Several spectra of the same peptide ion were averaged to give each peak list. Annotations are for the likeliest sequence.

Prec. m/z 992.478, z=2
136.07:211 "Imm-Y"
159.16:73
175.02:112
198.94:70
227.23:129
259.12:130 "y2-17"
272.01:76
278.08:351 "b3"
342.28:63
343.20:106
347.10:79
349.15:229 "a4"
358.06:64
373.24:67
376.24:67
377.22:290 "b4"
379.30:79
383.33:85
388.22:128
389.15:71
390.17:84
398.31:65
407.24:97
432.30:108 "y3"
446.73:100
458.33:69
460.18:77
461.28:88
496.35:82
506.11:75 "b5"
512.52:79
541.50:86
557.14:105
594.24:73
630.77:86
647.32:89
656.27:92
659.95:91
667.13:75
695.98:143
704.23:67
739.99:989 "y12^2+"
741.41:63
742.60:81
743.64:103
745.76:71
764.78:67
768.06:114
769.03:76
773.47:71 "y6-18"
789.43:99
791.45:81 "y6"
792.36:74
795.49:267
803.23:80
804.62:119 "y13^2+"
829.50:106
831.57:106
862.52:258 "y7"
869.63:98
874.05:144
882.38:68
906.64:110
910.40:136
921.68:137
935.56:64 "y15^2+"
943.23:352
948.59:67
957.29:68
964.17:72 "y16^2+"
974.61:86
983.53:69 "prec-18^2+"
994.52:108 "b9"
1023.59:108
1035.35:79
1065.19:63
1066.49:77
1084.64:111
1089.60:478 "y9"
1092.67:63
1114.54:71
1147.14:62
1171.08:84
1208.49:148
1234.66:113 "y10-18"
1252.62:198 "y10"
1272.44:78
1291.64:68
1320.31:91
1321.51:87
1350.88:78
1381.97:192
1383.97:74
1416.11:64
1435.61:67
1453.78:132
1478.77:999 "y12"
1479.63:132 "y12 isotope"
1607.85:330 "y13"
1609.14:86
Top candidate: GGYVEPEYVQAMLDREK
Match probability: 99%
Modifications: none
Elemental formula: C87H134N22O29S
Calculated monoisotopic mass: 1982.9408 Da
Matched intensity: 43%
Cleavages seen: 11 of 16
Stretches of unproven order: P6-E7, M12-D14, R15-K17

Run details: The sample is from Escherichia coli. Note that fragmentation was by HCD. Fragment masses are of low resolution, good to about 0.5 m/z.